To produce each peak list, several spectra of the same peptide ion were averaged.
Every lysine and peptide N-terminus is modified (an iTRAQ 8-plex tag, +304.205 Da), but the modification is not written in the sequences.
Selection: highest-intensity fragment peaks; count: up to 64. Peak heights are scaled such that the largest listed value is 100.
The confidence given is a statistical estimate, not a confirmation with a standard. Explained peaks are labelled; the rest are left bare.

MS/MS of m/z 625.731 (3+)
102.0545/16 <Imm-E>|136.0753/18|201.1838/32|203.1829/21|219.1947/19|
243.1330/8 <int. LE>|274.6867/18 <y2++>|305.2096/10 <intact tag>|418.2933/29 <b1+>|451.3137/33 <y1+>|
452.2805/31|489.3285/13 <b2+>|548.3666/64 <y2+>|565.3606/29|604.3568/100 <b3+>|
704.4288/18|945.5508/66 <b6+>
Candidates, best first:
#1 LADVLELVGIPK 99%
Chemical formula: C73[13C]14H151N19[15N]2O23 | Calculated mass: 1874.1702 Da | Backbone bonds with an ion: 6 of 11 | From protein: Sulfite oxidase (SOX, Q9S850) | Protein positions: 132-143 | Order not fixed by the main ion series: V4-E6, L7-I10

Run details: The sample material stems from Arabidopsis thaliana. The method of fragmentation was HCD.